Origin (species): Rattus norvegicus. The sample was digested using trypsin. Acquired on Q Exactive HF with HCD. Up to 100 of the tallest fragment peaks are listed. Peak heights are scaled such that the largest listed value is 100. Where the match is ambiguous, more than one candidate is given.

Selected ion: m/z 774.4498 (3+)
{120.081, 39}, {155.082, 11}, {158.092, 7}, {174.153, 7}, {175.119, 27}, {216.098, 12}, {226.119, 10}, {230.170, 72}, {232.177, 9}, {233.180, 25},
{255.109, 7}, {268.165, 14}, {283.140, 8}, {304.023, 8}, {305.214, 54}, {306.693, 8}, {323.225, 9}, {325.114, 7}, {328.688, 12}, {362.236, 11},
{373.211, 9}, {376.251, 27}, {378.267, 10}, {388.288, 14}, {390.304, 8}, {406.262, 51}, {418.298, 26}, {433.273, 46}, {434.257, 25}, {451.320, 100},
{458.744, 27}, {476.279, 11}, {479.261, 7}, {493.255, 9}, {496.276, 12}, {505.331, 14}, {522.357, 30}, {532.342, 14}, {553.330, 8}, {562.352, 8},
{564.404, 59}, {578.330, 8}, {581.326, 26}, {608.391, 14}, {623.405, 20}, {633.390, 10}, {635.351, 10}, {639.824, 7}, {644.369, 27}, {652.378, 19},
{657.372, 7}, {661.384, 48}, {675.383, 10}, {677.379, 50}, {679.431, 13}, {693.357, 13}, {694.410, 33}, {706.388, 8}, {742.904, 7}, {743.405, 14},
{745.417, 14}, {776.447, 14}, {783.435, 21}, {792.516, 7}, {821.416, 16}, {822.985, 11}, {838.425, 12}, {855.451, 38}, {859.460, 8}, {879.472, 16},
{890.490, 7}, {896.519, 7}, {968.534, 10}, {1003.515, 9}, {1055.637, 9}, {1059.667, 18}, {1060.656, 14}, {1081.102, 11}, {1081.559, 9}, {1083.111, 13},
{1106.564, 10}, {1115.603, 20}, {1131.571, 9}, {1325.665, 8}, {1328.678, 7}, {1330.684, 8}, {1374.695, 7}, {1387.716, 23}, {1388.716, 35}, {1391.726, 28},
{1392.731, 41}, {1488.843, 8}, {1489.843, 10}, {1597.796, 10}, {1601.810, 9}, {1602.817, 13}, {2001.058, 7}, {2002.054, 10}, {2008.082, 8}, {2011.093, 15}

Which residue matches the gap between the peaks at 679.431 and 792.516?
The spacing of 113.085 matches leucine or isoleucine (L/I), whose residue mass is 113.084.

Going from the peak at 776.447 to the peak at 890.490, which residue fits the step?
Here the gap is 114.043, a match for asparagine (N) with its residue mass of 114.043.

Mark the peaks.
451.320	y1
564.404	y2
305.214	intact tag
406.262	b1
677.379	b4
1059.667	y7
879.472	b14^2+
505.331	b2
776.447	b5
268.165	internal PGL
608.391	y8^2+
679.431	y3
496.276	internal PGLLD
822.985	y12^2+
1106.564	b8
378.267	a1
562.352	b3
792.516	y4
890.490	b6

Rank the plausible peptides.
- [TMTpro]-TVGDVNTDRPGLLDLK[TMTpro] 0.99

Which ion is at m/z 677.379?
Peak at m/z 677.379, assigned b4: the first 4 residues (TVGD), charge 1+.

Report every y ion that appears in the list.
y1, y2, y3, y4, y7, y8 and y12.

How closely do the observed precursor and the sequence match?
Using the theoretical m/z of 774.4489, one obtains an error of +1.2 ppm.